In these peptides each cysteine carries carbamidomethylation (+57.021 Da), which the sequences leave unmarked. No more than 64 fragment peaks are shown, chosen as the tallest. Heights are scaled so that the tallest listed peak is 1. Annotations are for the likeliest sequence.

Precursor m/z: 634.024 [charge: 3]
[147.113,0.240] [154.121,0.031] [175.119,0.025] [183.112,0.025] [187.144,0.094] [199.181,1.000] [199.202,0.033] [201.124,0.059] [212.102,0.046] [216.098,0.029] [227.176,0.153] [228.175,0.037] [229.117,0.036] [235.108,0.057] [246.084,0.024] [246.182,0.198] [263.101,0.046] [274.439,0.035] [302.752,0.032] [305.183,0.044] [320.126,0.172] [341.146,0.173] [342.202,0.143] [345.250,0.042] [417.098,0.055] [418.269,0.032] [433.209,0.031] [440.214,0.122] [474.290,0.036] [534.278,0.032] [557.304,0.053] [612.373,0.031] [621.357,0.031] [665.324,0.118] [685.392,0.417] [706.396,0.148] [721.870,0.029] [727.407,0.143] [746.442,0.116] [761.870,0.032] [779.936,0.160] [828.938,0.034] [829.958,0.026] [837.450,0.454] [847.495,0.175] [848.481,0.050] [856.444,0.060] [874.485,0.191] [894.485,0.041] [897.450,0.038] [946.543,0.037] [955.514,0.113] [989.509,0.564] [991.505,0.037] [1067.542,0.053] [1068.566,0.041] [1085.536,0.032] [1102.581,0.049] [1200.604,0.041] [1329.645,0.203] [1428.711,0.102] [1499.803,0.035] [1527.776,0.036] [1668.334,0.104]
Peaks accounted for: 147.113 y1 +K; 246.182 y2 +V; 345.250 y3 +V; 474.290 y4 +E; 685.392 y6 +PN; 706.396 y13++; 779.936 y14++ +F; 837.450 y15++ +D; 227.176 b2 +LI; 342.202 b3 +D; 828.938 y15-NH3++; 199.181 a2; 201.124 internal-ID-CO; 212.102 internal-PN; 229.117 internal-ID; 235.108 internal-DF-CO; 263.101 internal-DF; 320.126 internal-DFG; 341.146 internal-PNE; 433.209 internal-IDFG; 440.214 internal-LDPN
First choice: LIDFGLATRLDPNEVVK
Probability: 0.99
Runners-up: n/a
Calculated mass: 1899.0466 Da
Intensity explained: 55%
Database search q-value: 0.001
Organism: Drosophila melanogaster
Residues the ladder does not order: G5-D11, P12-N13

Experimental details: Taxonomy: Drosophila melanogaster. Digest: trypsin. Precursors were fragmented using HCD; instrument: Q Exactive HF.